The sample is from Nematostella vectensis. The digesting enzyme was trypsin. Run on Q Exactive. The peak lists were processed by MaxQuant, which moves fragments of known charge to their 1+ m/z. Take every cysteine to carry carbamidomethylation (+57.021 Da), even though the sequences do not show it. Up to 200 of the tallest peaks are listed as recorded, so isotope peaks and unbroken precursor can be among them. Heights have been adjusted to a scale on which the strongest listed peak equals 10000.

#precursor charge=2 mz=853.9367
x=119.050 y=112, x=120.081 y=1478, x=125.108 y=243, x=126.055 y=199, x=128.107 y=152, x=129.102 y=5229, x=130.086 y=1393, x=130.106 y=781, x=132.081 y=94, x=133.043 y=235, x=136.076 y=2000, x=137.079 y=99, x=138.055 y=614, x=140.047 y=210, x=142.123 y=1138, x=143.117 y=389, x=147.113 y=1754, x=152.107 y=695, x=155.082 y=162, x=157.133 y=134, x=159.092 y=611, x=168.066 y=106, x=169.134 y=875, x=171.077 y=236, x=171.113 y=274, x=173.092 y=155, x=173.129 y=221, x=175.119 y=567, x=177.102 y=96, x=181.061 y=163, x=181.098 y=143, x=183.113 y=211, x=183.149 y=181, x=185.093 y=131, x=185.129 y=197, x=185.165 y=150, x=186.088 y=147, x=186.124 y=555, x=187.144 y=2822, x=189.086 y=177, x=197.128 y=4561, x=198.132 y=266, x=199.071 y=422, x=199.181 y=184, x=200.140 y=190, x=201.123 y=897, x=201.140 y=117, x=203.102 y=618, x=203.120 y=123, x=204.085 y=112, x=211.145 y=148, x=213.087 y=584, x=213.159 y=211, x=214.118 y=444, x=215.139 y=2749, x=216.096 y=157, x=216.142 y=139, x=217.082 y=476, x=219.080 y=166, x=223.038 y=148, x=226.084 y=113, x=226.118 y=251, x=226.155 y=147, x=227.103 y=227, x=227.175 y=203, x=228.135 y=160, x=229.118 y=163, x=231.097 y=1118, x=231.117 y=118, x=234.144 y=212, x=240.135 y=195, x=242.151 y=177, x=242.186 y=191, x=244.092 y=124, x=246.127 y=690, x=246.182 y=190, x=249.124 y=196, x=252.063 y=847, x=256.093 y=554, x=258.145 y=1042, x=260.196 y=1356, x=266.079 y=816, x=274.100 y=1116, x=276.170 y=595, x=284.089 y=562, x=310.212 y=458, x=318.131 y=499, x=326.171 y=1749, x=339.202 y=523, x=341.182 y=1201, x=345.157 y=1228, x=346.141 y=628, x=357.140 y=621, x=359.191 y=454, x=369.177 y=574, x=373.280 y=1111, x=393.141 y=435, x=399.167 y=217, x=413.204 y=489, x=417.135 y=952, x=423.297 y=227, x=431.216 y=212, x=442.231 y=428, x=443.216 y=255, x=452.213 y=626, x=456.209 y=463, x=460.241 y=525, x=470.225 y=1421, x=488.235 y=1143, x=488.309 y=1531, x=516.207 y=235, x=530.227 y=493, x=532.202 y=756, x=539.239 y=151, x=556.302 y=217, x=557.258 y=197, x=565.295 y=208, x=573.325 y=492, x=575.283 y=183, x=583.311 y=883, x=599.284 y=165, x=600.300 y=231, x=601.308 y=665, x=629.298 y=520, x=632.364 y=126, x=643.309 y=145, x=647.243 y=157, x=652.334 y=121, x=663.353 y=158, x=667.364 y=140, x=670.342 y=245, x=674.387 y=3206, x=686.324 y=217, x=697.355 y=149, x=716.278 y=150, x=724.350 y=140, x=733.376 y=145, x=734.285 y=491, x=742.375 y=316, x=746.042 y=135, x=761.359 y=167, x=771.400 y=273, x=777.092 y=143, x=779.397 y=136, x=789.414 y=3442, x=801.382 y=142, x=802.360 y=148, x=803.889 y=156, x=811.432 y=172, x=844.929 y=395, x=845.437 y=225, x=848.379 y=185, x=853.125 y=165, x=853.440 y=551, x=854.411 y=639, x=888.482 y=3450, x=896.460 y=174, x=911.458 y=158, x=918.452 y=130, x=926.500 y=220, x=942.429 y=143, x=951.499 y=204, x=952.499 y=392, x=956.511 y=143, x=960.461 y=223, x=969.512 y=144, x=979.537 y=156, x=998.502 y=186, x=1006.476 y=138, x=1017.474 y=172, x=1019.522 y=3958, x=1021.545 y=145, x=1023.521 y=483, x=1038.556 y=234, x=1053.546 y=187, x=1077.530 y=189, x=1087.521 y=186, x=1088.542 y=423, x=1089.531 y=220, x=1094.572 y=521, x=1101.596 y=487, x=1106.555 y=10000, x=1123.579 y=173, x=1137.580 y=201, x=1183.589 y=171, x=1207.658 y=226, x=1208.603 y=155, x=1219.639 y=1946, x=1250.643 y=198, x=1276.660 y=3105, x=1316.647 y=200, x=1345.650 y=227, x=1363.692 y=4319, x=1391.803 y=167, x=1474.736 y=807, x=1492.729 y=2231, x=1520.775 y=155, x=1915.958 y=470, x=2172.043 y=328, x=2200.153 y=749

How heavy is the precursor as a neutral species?
1705.859 Da, from (m/z − 1.00728) × 2.

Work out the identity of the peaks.
129.102 is y1-H2O, 130.086 is y1-NH3, 130.106 is y1-H2O isotope, 143.117 is internal GL-CO, 147.113 is y1, 159.092 is imm. W, 171.113 is internal GL, 173.129 is internal LS-CO, 183.113 is internal LS-H2O, 187.144 is a2, 189.086 is internal ES-CO, 197.128 is b2-H2O, 198.132 is b2-H2O isotope, 199.071 is internal ES-H2O, 199.181 is internal LI-CO, 201.123 is internal LS, 203.102 is internal TE-CO, 203.120 is internal MV-CO, 213.087 is internal TE-H2O, 215.139 is b2, 216.142 is b2 isotope, 217.082 is internal ES, 219.080 is internal SM, 227.175 is internal LI, 229.118 is internal DL, 231.097 is internal TE, 231.117 is internal MV, 240.135 is internal SGL-H2O, 242.186 is y2-H2O, 258.145 is internal SGL, 260.196 is y2, 318.131 is internal TES, 326.171 is b3-H2O, 346.141 is internal MVD, 373.280 is y3, 413.204 is b4-H2O, 431.216 is b4, 460.241 is a5, 470.225 is b5-H2O, 488.235 is b5, 488.309 is y4, 516.207 is internal VDWD, 530.227 is internal DWDL, 583.311 is b6-H2O, 670.342 is b7-H2O, 674.387 is y5, 771.400 is y6-H2O, 789.414 is y6, 801.382 is b8-H2O, 844.929 is parent-H2O 2+, 845.437 is parent-H2O 2+ isotope, 888.482 is y7, 918.452 is b9, 1019.522 is y8, 1088.542 is y9-H2O, 1089.531 is y9-NH3, 1106.555 is y9, 1219.639 is y10, 1276.660 is y11, 1363.692 is y12, 1474.736 is y13-H2O, 1492.729 is y13

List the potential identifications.
  LTESGLSMVDWDLIK [99%]

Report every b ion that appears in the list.
b2, b4, b5 and b9.

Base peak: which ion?
The annotation at m/z 1106.555 is y9, which stands for the last 9 residues (SMVDWDLIK), charge 1+.

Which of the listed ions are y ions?
y1, y2, y3, y4, y5, y6, y7, y8, y9, y10, y11, y12 and y13.

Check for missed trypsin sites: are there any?
Zero missed sites.